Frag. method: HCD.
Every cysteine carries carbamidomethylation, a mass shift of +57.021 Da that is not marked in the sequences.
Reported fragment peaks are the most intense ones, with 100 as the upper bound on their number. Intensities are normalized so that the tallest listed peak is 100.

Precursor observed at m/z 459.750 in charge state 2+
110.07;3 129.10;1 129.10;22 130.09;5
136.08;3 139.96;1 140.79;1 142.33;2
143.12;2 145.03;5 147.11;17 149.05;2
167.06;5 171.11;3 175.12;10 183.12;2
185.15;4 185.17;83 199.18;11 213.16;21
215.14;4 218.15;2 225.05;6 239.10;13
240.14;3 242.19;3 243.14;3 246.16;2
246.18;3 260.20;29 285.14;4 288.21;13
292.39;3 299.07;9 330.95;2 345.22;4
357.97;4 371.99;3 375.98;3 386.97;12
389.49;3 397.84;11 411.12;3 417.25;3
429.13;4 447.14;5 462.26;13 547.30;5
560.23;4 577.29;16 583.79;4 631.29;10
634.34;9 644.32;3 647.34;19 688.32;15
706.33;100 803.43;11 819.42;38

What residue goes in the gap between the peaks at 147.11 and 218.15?
Delta = 71.04; match: alanine (A) (residue mass 71.04).

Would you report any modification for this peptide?
No, there is none to report.

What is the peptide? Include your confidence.
VIEDMLAK (confidence 90%)

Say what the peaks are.
147.11: y1, 218.15: y2, 213.16: b2, 129.10: y1-H2O, 130.09: y1-NH3, 185.17: a2, 215.14: int. IE-CO, 243.14: int. IE

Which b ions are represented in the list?
b2.

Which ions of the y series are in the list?
y1 and y2.

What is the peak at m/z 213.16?
Peak m/z 213.16 -> b2: the first 2 residues (VI), charge 1+.